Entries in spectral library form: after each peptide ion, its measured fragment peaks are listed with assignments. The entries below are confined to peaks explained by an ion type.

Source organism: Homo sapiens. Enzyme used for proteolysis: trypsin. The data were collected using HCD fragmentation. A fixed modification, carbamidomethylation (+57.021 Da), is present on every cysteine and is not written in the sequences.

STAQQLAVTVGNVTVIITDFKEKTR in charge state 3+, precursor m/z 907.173
171.077 45 <b2-18>
173.129 15 <internal-VT-28>
189.087 32 <b2>
200.104 47 <internal-AQ>
201.124 18 <internal-VT>
242.114 46 <b3-18>
242.150 13 <internal-QL>
257.125 29 <internal-QQ>
271.141 17 <internal-VGN>
313.187 14 <internal-QLA>
328.162 27 <internal-AQQ>
370.169 14 <b4-18>
372.189 13 <internal-TVGN>
388.183 20 <b4>
404.262 28 <y3>
453.246 30 <y7-18(2+)>
498.229 14 <b5-18>
499.216 15 <b5-17>
516.241 21 <b5>
533.307 29 <y4>
611.316 18 <b6-18>
629.329 16 <b6>
661.398 16 <y5>
725.918 18 <y12(2+)>
808.469 70 <y6>
860.986 48 <y15(2+)>
910.520 30 <y16(2+)>
923.498 30 <y7>
952.536 16 <y17-17(2+)>
961.043 76 <y17(2+)>
1010.579 52 <y18(2+)>
1024.545 83 <y8>
1037.586 16 <y19-17(2+)>
1046.099 71 <y19(2+)>
1102.637 26 <y20(2+)>
1137.630 93 <y9>
1250.716 100 <y10>
1349.780 36 <y11>
1350.791 36 <y11 isotope>
1450.830 93 <y12>
1549.893 14 <y13>
1720.976 15 <y15>
1721.978 22 <y15 isotope>
Reliability: 99%

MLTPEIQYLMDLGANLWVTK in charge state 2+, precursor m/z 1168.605
129.103 10 <y1-18>
147.113 11 <y1>
159.092 12 <imm(W)>
199.108 30 <internal-TP>
215.140 10 <internal-LT>
217.137 39 <a2>
227.103 100 <internal-PE>
230.150 11 <y2-18>
242.149 12 <internal-IQ>
245.132 37 <b2>
248.160 53 <y2>
310.139 10 <internal-TPE-18>
312.191 13 <internal-LTP>
328.150 22 <internal-TPE>
340.187 73 <internal-PEI>
346.180 32 <b3>
347.228 40 <y3>
356.194 12 <internal-LGAN>
405.214 12 <internal-IQY>
441.235 15 <internal-LTPE>
468.246 55 <internal-PEIQ>
533.310 48 <y4>
554.265 14 <b5-18>
572.278 14 <b5>
624.317 5 <y11(2+)>
631.308 33 <internal-PEIQY>
646.390 27 <y5>
667.353 18 <b6-18>
685.362 12 <b6>
744.390 19 <internal-PEIQYL>
760.438 25 <y6>
795.409 12 <b7-18>
813.412 5 <b7>
831.476 19 <y7>
888.495 61 <y8>
958.485 10 <b8-18>
976.481 10 <b8>
996.016 42 <y17(2+)>
1001.577 48 <y9>
1037.531 8 <y18-18(2+)>
1116.603 55 <y10>
1247.644 74 <y11>
1360.734 63 <y12>
1523.788 37 <y13>
1634.833 16 <y14-17>
1651.847 23 <y14>
Reliability: 99%

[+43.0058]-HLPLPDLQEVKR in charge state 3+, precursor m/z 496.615
101.072 11 <imm(Q)>
102.055 8 <imm(E)>
110.072 53 <imm(H)>
153.077 51 <a1>
158.093 5 <y1-17>
175.119 59 <y1>
181.072 100 <b1>
183.150 71 <internal-LP-28>
185.093 6 <internal-PD-28>
211.144 32 <internal-LP>
213.087 27 <internal-PD>
257.161 7 <y4-18(2+)>
266.160 6 <a2>
294.156 40 <b2>
303.215 7 <y2>
321.190 6 <y5-18(2+)>
321.684 7 <y5-17(2+)>
326.172 8 <internal-LPD>
386.737 8 <y6(2+)>
402.282 17 <y3>
423.223 8 <internal-PLPD>
483.771 6 <y8-18(2+)>
492.778 69 <y8(2+)>
504.293 10 <b4>
531.325 35 <y4>
597.845 6 <y10(2+)>
642.358 12 <y5-17>
659.385 33 <y5>
772.470 27 <y6>
887.501 19 <y7>
967.521 6 <y8-17>
984.548 95 <y8>
1097.630 6 <y9>
Reliability: 99%

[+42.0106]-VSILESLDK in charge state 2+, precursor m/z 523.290
114.092 25 <a1>
129.103 8 <y1-18>
130.087 7 <y1-17>
142.087 13 <b1>
147.114 12 <y1>
201.125 12 <a2>
211.109 3 <b2-18>
229.120 15 <b2>
243.135 7 <internal-LE>
262.141 10 <y2>
312.156 3 <internal-LES-18>
314.210 9 <a3>
316.153 3 <internal-SLD>
324.194 11 <b3-18>
330.169 6 <internal-LES>
342.204 10 <b3>
375.226 4 <y3>
462.258 19 <y4>
573.288 7 <y5-18>
591.302 30 <y5>
704.387 100 <y6>
817.468 13 <y7>
904.504 42 <y8>
Reliability: 90%